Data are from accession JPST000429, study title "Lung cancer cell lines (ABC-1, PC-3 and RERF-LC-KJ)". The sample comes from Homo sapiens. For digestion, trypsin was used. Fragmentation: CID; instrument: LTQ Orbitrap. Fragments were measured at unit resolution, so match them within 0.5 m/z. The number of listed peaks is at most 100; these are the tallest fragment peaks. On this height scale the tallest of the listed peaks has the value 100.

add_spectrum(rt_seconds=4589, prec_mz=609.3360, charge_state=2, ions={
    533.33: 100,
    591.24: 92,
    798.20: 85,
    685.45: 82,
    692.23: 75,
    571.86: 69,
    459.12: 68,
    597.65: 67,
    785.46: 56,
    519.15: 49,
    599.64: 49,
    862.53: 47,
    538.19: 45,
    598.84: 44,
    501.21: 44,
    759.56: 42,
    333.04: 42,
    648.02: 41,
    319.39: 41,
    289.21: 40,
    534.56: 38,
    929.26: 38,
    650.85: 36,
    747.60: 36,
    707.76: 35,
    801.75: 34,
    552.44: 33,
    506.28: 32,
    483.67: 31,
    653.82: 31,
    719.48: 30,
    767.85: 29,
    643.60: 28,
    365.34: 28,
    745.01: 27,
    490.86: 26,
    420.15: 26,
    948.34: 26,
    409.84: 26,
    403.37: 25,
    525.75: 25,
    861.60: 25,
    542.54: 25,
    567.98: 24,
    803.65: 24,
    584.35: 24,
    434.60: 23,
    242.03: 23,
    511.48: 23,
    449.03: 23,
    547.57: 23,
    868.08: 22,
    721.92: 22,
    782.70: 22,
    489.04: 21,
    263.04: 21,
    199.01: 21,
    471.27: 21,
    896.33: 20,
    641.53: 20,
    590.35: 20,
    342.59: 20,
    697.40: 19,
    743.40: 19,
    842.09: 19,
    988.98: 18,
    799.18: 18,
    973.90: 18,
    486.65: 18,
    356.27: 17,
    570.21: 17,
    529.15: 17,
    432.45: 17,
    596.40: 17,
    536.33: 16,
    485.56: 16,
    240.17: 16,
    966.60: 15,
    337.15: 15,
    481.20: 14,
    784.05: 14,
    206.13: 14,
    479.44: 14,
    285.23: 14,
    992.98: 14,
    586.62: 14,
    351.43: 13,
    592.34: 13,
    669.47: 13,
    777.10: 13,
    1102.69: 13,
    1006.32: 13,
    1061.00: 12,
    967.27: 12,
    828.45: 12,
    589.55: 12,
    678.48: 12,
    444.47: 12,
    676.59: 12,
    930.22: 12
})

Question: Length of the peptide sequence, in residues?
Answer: It has 10 residues.

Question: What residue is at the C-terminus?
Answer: Arginine, written R.

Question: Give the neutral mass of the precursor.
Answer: Computed: 1216.657 Da. Method: (m/z − 1.00728) × 2.

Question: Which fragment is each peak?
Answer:
199.01  b2-H2O
289.21  y2
420.15  y3
459.12  b4
501.21  y8²⁺
533.33  y4
685.45  b6
759.56  y6
1102.69  y9

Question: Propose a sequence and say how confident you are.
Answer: DTLELLLMNR
P(correct): 99%